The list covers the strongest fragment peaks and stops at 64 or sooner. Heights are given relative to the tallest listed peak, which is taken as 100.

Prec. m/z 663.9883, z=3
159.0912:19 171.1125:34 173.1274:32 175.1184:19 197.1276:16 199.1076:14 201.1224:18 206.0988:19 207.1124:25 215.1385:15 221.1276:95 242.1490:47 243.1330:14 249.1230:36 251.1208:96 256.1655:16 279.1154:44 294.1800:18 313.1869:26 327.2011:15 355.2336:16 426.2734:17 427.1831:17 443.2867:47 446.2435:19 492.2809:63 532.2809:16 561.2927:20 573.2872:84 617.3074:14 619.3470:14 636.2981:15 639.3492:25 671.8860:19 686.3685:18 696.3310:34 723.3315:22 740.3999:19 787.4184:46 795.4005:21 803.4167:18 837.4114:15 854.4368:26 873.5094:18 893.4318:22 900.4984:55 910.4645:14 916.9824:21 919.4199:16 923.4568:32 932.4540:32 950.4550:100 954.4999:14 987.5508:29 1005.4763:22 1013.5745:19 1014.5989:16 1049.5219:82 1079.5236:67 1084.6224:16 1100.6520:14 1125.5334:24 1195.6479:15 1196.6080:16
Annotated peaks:
mz,ion
294.18,y2 +FK
492.28,y4 +PT
639.35,y5 +F
740.40,y6 +T
854.44,y7 +N
1005.48,b9
837.41,y7-NH3
Possible identities:
1) LKQMFGNADMNTFPTFK (confidence 90%)
Monoisotopic mass: 1988.9488 Da
Precursor mass error: -2.9 ppm
Matched intensity: 10%
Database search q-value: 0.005
From protein: ATP synthase peripheral stalk subunit F6, mitochondrial (ATP5PF, P18859)
Taxon: Homo sapiens
Precursor neutral mass: 1988.943 Da
Looks chimeric with: AVAALLTIPEAEK [z=2] - b2 171.11, b3 242.15, b4 313.19, y5 573.29, y6 686.37, y7 787.42, y8 900.50, y10 1084.62

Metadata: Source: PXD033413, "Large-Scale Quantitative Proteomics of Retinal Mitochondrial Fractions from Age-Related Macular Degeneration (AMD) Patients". Sample: Homo sapiens. Conditions of this sample: material: retinal pigment epithelium, organelle-enriched fraction; clinical group: no AMD (Minnesota Grading System stage 1). Protease: trypsin. Instrument = Orbitrap Fusion Lumos.